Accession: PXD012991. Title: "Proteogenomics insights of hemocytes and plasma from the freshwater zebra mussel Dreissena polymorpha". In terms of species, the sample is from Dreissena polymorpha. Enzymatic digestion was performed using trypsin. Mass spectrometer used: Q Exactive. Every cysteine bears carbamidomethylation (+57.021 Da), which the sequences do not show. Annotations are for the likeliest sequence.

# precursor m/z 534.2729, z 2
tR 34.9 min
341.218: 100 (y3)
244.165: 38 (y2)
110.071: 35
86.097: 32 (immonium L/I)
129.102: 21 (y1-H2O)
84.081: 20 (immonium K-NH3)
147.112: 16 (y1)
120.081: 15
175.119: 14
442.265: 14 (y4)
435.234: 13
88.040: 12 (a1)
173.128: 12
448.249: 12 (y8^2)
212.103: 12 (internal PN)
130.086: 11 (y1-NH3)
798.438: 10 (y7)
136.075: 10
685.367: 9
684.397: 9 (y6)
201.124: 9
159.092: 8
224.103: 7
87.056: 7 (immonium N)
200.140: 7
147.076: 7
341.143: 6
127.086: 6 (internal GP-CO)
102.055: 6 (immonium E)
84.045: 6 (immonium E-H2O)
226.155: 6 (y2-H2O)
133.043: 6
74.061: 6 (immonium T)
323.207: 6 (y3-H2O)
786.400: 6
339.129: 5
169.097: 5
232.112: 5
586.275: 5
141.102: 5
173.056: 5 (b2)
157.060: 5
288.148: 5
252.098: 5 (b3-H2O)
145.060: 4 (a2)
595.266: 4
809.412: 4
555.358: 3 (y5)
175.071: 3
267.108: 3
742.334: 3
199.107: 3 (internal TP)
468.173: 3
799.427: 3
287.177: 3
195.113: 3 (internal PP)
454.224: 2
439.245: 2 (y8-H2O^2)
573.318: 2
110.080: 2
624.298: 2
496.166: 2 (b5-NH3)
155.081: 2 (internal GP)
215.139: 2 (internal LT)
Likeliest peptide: DGPNELTPPK, firm
Mods: none
Precursor error: +1.6 ppm
Explained intensity: 62%
Bond coverage: 8 of 9
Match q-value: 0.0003
Stretches of unproven order: D1-G2
Likely also present: RMPSNCNFCPYR [z=3] - y1 175.119, b2 288.148, y3 435.234, b5 586.275, y4 595.266, y5 742.334